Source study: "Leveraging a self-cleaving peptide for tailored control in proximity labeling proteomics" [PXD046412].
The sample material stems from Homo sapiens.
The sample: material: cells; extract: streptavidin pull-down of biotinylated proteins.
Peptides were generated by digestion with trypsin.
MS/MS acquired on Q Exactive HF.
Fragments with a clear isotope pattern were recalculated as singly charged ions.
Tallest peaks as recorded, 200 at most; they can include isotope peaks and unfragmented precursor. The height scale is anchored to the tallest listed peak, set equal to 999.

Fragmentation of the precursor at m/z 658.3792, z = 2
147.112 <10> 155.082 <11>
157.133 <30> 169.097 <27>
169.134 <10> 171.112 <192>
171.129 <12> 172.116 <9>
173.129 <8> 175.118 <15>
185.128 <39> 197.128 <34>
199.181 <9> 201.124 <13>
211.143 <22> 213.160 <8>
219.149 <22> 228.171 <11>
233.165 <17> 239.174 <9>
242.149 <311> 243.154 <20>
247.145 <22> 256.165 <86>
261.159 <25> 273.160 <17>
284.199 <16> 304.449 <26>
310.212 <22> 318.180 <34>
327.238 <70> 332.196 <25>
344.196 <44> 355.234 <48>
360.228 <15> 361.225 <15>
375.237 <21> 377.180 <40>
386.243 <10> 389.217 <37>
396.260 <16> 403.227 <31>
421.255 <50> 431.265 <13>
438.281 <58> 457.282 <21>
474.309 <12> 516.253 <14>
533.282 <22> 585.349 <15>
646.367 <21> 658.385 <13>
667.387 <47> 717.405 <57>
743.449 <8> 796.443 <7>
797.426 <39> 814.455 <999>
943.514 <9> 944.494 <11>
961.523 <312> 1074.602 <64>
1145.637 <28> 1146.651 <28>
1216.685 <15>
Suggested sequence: VAALFPALRPGGF - 0.99
Molecular formula: C64H98N16O14
Precursor mass error: -0.8 ppm
Explained intensity: 78%
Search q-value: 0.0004
Protein: Sequestosome-1 (SQSTM1, Q13501)
Residues: 51-63
Neutral mass: 1314.744 Da
Order taken from the database: P10-F13
Matched peaks: 377.180 (y4+), 533.282 (y5+ +R), 646.367 (y6+ +L), 717.405 (y7+ +A), 814.455 (y8+ +P), 961.523 (y9+ +F), 1074.602 (y10+ +L), 1145.637 (y11+ +A), 1216.685 (y12+ +A), 171.112 (b2+ +VA), 242.149 (b3+ +A), 355.234 (b4+ +L), 516.253 (y5-NH3+), 797.426 (y8-NH3+), 944.494 (y9-NH3+), 327.238 (a4+), 155.082 (PG internal), 157.133 (AL-CO internal), 169.097 (PA internal), 185.128 (AL internal), 233.165 (LF-CO internal), 256.165 (AAL internal), 261.159 (LF internal), 332.196 (ALF internal), 438.281 (PALR internal), 172.116 (b2+ M+1), 243.154 (b3+ M+1)